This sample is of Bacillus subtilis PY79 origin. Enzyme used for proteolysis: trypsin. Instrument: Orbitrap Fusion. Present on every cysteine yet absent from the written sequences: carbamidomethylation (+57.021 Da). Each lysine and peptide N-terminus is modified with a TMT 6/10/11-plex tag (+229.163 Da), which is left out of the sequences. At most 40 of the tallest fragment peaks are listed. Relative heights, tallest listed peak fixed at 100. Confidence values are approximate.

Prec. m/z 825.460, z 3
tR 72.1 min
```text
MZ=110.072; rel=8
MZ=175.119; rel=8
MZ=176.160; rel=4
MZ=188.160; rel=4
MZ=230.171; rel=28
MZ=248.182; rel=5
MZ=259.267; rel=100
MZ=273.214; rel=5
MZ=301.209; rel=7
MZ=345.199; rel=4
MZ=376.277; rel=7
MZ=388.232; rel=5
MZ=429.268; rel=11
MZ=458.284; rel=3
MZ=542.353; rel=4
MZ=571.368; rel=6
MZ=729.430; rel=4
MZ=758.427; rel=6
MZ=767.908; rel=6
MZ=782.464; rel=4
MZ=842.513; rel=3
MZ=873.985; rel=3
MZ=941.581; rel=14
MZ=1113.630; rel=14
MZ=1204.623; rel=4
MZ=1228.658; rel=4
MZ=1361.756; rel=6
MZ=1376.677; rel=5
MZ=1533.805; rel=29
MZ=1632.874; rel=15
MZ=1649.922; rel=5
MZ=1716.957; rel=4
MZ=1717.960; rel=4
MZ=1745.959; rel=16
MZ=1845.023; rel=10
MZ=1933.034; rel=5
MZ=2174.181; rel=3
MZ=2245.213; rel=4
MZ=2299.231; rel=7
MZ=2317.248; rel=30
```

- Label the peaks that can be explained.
  175.12: y1
388.23: y3
729.43: y6
842.51: y7
941.58: y8
1113.63: y10
1228.66: y11
1716.96: y13
1933.03: y15
2174.18: y17
301.21: b1
429.27: b2
542.35: b3
758.43: b5
1361.76: b8
1533.81: b10
1632.87: b11
1745.96: b12
1845.02: b13
273.21: a1
1717.96: a12
230.17: whole tag

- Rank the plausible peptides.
  1. AQISEMKDGDVLVLENVR 0.99